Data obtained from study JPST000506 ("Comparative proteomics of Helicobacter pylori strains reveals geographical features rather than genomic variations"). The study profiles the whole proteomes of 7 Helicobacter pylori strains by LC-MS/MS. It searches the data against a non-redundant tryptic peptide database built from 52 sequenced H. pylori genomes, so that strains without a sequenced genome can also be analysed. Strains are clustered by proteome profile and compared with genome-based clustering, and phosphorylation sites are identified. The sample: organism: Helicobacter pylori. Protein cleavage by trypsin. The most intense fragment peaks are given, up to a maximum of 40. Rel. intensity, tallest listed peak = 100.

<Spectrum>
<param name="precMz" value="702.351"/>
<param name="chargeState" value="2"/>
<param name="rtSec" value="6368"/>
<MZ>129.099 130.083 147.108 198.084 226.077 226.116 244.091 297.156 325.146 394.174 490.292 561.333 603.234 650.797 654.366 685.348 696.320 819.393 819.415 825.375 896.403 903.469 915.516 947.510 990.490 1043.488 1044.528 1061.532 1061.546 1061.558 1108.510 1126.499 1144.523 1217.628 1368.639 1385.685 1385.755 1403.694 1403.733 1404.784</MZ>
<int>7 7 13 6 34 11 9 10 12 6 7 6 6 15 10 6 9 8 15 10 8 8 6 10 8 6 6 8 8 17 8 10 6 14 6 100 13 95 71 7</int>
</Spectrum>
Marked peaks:
| m/z | ion |
|---|---|
| 819.415 | y7+ |
| 1217.628 | y11+ |
| 325.146 | b3-H2O+ |
| 1126.499 | b10-H2O+ |
| 947.510 | y8+ |
| 825.375 | b7-H2O+ |
| 244.091 | b2+ |
| 696.320 | b6-H2O+ |
| 1061.546 | y9+ |
| 896.403 | b8-H2O+ |
| 490.292 | y4+ |
| 1044.528 | y9-NH3+ |
| 1043.488 | b9+ |
| 561.333 | y5+ |
| 1144.523 | b10+ |
Potential peptides:
- (+57.02)-EGVNKEEAETIK (prob. 45%)
- E(+57.02)GVNKEEAETIK (prob. 40%)
- none of these (prob. 15%)
These differ only in where the modification sits.
Source protein: Large ribosomal subunit protein bL12 (rplL, P55834); Taxon: Helicobacter pylori